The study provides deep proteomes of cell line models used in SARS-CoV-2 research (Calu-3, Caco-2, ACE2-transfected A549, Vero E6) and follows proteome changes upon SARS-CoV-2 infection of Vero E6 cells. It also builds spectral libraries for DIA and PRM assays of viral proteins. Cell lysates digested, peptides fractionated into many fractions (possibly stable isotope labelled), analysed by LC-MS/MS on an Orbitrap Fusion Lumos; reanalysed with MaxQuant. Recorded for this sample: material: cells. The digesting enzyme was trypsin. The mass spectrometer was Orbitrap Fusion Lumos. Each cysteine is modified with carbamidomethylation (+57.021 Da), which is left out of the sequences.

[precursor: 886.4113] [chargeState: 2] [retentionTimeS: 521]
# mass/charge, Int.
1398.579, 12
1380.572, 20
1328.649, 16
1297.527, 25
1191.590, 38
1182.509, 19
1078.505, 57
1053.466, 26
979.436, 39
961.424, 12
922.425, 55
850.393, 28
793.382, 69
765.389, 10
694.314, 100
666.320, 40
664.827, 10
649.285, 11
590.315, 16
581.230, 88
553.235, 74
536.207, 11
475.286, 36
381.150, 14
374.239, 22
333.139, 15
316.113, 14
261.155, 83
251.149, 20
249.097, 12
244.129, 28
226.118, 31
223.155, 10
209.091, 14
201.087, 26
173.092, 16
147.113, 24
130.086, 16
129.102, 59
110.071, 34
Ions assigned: y1 +K = 147.11; y2 +N = 261.16; y3 +L = 374.24; y4 +T = 475.29; y5 +D = 590.32; y7 +ME = 850.39; y8 +E = 979.44; y9 +V = 1078.51; y10 +L = 1191.59; y11 +H = 1328.65; y11 2+ = 664.83; b2 +AE = 201.09; b3 +D = 316.11; b5 +QH = 581.23; b6 +L = 694.31; b7 +V = 793.38; b8 +E = 922.43; b9 +M = 1053.47; b10 +E = 1182.51; b11 +D = 1297.53; b12 +T = 1398.58; y1-H2O = 129.10; y1-NH3 = 130.09; y2-NH3 = 244.13; y8-H2O = 961.42; b12-H2O = 1380.57; a2 = 173.09; a5 = 553.24; a6 = 666.32; a7 = 765.39; HL-CO internal = 223.16; HL internal = 251.15; DQH internal = 381.15; imm. H = 110.07
Possible peptides:
1. AEDQHLVEMEDTLNK 99%
Modified residues: none; Calculated mass: 1770.8094 Da; Explained intensity: 93%; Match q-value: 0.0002; Neutral mass: 1770.808 Da